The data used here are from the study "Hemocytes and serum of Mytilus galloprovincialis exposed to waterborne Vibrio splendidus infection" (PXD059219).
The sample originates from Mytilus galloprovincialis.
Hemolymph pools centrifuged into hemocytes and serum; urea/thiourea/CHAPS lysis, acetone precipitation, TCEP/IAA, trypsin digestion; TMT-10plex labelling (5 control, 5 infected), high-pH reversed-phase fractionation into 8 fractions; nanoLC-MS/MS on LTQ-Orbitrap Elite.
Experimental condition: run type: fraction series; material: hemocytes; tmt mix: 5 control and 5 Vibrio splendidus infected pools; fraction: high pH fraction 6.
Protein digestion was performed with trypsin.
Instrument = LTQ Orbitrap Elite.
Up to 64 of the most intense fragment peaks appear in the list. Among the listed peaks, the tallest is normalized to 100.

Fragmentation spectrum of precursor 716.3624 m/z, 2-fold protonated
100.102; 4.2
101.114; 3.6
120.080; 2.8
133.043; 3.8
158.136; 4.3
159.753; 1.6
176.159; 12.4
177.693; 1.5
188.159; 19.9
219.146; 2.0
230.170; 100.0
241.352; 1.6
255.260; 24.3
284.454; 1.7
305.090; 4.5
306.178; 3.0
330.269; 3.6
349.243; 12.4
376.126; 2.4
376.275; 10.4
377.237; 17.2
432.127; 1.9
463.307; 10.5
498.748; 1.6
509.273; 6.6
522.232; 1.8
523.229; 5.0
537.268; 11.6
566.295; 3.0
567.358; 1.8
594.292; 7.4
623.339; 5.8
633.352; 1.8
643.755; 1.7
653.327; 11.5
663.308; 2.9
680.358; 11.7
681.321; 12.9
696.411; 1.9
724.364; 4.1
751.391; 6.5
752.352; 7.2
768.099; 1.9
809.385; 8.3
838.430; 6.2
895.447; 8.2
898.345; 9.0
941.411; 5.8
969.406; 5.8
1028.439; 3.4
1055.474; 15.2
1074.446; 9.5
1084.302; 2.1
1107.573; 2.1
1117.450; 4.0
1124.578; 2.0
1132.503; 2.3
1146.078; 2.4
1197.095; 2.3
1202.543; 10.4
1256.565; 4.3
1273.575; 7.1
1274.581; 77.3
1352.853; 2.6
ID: (tmt)-FC(cam)GSAGC(cam)SK(tmt) (confidence 0.99)
Formula: C54[13C]8H100N14[15N]2O18S2; Monoisotopic mass: 1430.7052 Da; Precursor error: +3.5 ppm; Cleavages seen: 8 of 8; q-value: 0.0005; Precursor neutral mass: 1430.710 Da
Fragment annotation:
376.28,y1+
463.31,y2+
623.34,y3+
680.36,y4+
751.39,y5+
838.43,y6+
895.45,y7+
1055.47,y8+
377.24,b1+
537.27,b2+
594.29,b3+
681.32,b4+
752.35,b5+
809.39,b6+
969.41,b7+
663.31,b4-H2O+
349.24,a1+
509.27,a2+
566.30,a3+
653.33,a4+
724.36,a5+
941.41,a7+
305.09,int(C(cam)GS)
376.13,int(C(cam)GSA)
120.08,imm F
133.04,imm C(cam)
230.17,whole tag